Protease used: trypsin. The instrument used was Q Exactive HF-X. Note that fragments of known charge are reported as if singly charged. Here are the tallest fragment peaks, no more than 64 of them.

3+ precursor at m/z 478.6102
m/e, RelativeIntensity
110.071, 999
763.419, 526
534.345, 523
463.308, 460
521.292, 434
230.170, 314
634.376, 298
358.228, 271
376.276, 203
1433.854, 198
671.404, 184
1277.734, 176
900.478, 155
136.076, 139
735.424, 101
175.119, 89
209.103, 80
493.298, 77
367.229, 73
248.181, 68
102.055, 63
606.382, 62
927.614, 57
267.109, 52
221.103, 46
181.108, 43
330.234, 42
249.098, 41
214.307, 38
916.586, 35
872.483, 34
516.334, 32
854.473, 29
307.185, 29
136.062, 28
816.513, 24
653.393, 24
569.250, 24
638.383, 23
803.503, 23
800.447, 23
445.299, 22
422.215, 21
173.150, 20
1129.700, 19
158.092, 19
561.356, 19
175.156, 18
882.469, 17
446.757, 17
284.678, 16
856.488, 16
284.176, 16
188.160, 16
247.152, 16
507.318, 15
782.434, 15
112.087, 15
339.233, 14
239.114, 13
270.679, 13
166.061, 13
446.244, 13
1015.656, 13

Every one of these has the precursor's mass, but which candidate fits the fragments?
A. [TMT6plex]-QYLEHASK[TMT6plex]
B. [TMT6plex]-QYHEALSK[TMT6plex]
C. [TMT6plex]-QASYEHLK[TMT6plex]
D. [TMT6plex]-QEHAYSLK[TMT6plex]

Answer: A ([TMT6plex]-QYLEHASK[TMT6plex]).

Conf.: 99%
Annotated peaks: {"102.055": "imm. E", "110.071": "imm. H", "136.076": "imm. Y", "181.108": "internal HA-CO", "209.103": "internal HA", "230.170": "cleaved tag", "239.114": "internal EH-CO", "249.098": "internal EH-H2O", "267.109": "internal EH", "330.234": "a1", "358.228": "b1", "376.276": "y1", "445.299": "y2-H2O", "463.308": "y2", "493.298": "a2", "516.334": "y3-H2O", "521.292": "b2", "534.345": "y3", "606.382": "a3", "634.376": "b3", "653.393": "y4-H2O", "671.404": "y4", "735.424": "a4", "763.419": "b4", "782.434": "y5-H2O", "800.447": "y5", "872.483": "a5", "882.469": "b5-H2O", "900.478": "b5"}